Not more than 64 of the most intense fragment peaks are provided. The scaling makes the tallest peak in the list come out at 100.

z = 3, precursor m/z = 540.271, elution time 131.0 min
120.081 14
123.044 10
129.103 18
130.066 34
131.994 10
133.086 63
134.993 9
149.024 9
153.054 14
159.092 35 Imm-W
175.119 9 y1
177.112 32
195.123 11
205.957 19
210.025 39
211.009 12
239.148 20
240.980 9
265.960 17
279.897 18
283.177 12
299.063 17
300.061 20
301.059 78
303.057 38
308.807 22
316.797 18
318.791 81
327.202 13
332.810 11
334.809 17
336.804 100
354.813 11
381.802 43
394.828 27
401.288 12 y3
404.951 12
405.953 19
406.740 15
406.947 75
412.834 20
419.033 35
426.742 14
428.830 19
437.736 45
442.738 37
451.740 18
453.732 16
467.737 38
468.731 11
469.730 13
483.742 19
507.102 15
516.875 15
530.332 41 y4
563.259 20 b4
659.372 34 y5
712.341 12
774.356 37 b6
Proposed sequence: YRNEPNWEEILR (prob. 90%)
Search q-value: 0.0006
Source protein: Ribonuclease L inhibitor, putative (Tc00.1047053508637.150, Q4DLI2)
Residues: 143-154
Order not shown by the fragments: Y1-E4, P5-N6

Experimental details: The study's record names Leishmania tarentolae and Trypanosoma cruzi strain CL Brener. Cleavage enzyme: trypsin. The instrument in this experiment was Q Exactive.